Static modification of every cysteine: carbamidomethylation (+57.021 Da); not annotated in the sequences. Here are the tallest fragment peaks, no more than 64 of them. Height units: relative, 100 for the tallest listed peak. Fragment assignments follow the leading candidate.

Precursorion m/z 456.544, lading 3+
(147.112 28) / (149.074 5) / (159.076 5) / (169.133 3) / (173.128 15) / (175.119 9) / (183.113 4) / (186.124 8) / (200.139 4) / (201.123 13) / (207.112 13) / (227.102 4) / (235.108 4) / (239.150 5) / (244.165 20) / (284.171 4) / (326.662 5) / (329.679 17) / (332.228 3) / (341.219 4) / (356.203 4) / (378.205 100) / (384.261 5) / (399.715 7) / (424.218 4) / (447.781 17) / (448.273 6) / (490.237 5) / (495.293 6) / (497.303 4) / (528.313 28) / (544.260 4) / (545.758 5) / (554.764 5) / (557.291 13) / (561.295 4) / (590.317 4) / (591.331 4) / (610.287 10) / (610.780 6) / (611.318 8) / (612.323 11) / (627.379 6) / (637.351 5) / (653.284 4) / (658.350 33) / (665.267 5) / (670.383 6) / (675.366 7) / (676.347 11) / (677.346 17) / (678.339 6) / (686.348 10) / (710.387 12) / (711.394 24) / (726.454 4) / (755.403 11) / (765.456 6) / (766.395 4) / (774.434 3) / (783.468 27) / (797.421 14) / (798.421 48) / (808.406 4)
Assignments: 147.112 [y1 +K] | 284.171 [y2 +H] | 591.331 [y5 +HVA] | 490.237 [y8^2+ +DLC] | 554.764 [y9^2+ +E] | 424.218 [y7-NH3^2+] | 545.758 [y9-H2O^2+] | 610.287 [y10-NH3^2+]
Sequences that fit:
* MQEDLCHVAHK [90%]
Matched intensity: 9%
Cleavages seen: 5 of 10
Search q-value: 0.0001
Measured neutral mass: 1366.610 Da
Likely co-fragmented peptide: KGVVPGGGLK [z=2] - 186.124 [b2] | 384.261 [b4] | 528.313 [y6] | 627.379 [y7] | 726.454 [y8] | 765.456 [b9] | 783.468 [y9]

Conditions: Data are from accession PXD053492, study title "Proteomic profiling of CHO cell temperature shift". The sample was prepared from Cricetulus griseus. Sample conditions: strain: CHO-K1 (monoclonal antibody producing); material: cells; medium: SFM-II; treatment: temperature shift to 31 °C. Peptides were generated by digestion with trypsin. Fragmentation was carried out by HCD, with Orbitrap Eclipse as the instrument.